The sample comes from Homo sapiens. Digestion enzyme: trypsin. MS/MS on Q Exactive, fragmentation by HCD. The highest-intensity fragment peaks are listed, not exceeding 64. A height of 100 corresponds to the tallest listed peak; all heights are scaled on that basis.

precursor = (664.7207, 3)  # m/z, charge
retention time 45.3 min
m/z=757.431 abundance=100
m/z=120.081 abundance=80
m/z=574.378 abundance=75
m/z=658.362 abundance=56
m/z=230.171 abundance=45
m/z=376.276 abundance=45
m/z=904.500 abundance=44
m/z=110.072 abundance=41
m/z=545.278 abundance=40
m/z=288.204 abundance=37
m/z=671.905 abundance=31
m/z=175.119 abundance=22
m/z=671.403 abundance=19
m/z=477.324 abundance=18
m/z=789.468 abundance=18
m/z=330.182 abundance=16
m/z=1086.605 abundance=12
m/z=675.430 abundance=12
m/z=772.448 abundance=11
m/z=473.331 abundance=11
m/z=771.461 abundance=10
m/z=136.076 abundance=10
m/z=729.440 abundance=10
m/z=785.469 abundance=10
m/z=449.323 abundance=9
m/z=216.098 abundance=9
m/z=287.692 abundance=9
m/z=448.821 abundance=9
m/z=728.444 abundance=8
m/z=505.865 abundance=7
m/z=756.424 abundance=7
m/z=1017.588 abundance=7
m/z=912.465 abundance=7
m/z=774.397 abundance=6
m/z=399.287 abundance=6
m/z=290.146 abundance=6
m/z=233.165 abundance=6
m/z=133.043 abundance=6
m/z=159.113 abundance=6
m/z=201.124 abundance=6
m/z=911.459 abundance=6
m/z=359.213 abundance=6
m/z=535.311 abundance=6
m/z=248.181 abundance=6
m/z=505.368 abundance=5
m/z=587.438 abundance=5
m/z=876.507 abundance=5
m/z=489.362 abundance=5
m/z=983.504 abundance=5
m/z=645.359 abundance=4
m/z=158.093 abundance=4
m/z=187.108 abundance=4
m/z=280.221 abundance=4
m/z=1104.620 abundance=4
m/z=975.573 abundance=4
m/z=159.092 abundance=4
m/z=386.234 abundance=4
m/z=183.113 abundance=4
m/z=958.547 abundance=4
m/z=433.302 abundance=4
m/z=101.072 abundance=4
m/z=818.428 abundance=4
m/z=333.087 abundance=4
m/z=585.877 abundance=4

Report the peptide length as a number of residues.
Residues: 14.

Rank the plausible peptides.
[TMT6plex]-EADLVFISVNTPTK[TMT6plex], probability 0.99

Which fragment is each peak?
y_1 (376.276), y_2 (477.324), y_3 (574.378), y_3 2+ (287.692), y_4 (675.430), y_5 (789.468), y_7 (975.573), b_1 (359.213), b_3 (545.278), b_4 (658.362), b_5 (757.431), b_6 (904.500), b_7 (1017.588), b_8 (1104.620), y_5-H2O (771.461), y_5-NH3 (772.448), y_5-H2O 2+ (386.234), y_7-NH3 (958.547), b_8-H2O (1086.605), a_5 (729.440), a_6 (876.507), SV-CO internal (159.113), IS-H2O internal (183.113), SV internal (187.108), IS internal (201.124), NT internal (216.098), immonium F (120.081), tag ion (230.171)

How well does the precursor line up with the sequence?
Calculation gives m/z 664.7188, hence an error of +2.9 ppm.

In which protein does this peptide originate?
UDP-glucose 6-dehydrogenase (UGDH, O60701), residues 81 to 94.

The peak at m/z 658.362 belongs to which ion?
m/z 658.362 corresponds to b_4, i.e. the first 4 residues (EADL), charge 1+.

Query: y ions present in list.
y1, y2, y3, y4, y5 and y7.